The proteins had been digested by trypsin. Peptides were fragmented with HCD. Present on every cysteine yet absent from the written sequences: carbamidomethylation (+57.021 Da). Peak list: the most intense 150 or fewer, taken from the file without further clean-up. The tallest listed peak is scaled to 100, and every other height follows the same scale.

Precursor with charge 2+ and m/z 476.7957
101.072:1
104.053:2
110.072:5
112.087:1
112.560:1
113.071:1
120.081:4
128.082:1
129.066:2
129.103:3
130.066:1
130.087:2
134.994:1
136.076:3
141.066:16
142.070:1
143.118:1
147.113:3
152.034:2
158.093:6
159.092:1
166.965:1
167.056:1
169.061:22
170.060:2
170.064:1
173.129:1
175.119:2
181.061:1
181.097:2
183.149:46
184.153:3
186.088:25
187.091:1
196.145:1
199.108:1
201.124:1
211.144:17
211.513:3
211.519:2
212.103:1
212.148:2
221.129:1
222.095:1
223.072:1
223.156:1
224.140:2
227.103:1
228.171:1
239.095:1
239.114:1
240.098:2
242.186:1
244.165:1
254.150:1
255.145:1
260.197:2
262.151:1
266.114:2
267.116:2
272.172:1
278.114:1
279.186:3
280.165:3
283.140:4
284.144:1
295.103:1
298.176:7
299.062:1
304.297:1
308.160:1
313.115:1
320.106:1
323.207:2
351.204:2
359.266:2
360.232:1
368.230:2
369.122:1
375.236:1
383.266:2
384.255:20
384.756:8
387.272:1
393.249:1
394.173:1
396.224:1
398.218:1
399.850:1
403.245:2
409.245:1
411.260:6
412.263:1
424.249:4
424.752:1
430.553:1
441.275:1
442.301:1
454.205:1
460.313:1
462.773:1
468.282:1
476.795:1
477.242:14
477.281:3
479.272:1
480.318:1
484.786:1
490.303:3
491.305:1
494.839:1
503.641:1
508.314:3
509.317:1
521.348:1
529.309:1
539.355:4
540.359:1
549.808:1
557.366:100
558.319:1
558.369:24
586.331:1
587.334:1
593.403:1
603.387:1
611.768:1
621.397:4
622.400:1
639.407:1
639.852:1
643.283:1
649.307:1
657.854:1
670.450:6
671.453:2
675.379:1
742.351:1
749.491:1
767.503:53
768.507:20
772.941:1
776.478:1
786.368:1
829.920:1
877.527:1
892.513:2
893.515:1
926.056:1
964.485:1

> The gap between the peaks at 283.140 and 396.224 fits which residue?
Delta = 113.084; match: leucine or isoleucine (L/I) (residue mass 113.084).

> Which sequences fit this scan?
ANPIPTVLK (99%)

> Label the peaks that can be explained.
129.103 (y1-H2O); 130.087 (y1-NH3); 147.113 (y1); 158.093 (a2); 169.061 (b2-NH3); 170.064 (b2-NH3 M+1); 173.129 (TV-CO internal); 181.097 (PT-H2O internal); 183.149 (PI-CO internal); 184.153 (PI-CO internal M+1); 186.088 (b2); 187.091 (b2 M+1); 199.108 (PT internal); 201.124 (TV internal); 211.144 (PI internal); 212.103 (NP internal); 242.186 (y2-H2O); 255.145 (a3); 260.197 (y2); 266.114 (b3-NH3); 279.186 (y5^2); 280.165 (PTV-H2O internal); 283.140 (b3); 284.144 (b3 M+1); 298.176 (PTV internal); 359.266 (y3); 368.230 (a4); 384.255 (y7^2); 384.756 (y7^2 M+1); 396.224 (b4); 409.245 (PIPT internal); 411.260 (IPTV internal); 412.263 (IPTV internal M+1); 441.275 (y8^2); 442.301 (y4-H2O); 460.313 (y4); 468.282 (parent-NH3^2); 476.795 (parent^2); 508.314 (PIPTV internal); 509.317 (PIPTV internal M+1); 539.355 (y5-H2O); 540.359 (y5-H2O M+1); 557.366 (y5); 558.369 (y5 M+1); 621.397 (PIPTVL internal); 622.400 (PIPTVL internal M+1); 670.450 (y6); 671.453 (y6 M+1); 675.379 (b7-H2O); 749.491 (y7-H2O); 767.503 (y7); 768.507 (y7 M+1)